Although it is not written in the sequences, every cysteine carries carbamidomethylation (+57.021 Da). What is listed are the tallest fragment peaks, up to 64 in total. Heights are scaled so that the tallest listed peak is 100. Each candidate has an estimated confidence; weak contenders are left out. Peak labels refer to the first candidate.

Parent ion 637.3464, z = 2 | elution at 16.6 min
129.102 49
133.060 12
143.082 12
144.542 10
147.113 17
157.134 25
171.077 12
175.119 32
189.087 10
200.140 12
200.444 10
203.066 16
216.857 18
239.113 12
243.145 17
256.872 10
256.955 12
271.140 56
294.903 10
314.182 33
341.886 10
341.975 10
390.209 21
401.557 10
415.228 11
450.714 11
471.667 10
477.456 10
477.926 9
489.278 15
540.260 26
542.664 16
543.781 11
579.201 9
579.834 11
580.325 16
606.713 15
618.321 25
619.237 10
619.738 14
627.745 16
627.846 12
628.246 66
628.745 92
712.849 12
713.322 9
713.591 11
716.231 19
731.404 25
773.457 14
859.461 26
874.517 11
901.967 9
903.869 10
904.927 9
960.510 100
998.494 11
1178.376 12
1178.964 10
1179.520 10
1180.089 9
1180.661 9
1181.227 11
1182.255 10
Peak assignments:
m/z 175.119: y1
m/z 390.209: y3
m/z 489.278: y4
m/z 618.321: y5
m/z 731.404: y6
m/z 859.461: y7
m/z 960.510: y8
m/z 314.182: b2
m/z 415.228: b3
Assignment: AK(gg)TQIEVSQR
Conf.: 99%
Chemical formula: C52H92N18O19; Calculated mass: 1272.6786 Da; Precursor mass error: -0.3 ppm; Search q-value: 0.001; Protein match: Oxysterol-binding protein (A0A0F7SVL9); Position in protein: 326-335; Organism: Phaffia rhodozyma; Order taken from the database: A1-K2, S8-Q9

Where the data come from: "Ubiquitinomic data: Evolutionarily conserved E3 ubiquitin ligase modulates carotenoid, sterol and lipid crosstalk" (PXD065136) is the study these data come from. Source organism: Phaffia rhodozyma. The study asks how the E3 ubiquitin ligase PTR1 regulates carotenoid, sterol and lipid metabolism in the astaxanthin-producing yeast Xanthophyllomyces dendrorhous. Ubiquitinated peptides from wild-type strain CBS 6938 cells were compared with those from a PTR1-disrupted mutant. Recorded for this sample: strain: CBS 6938; genotype: wild type; material: cells; time: 12 h culture; extract: K-ε-GG ubiquitin remnant peptide enrichment. Proteins were digested with trypsin. These are HCD spectra acquired on Q Exactive HF-X.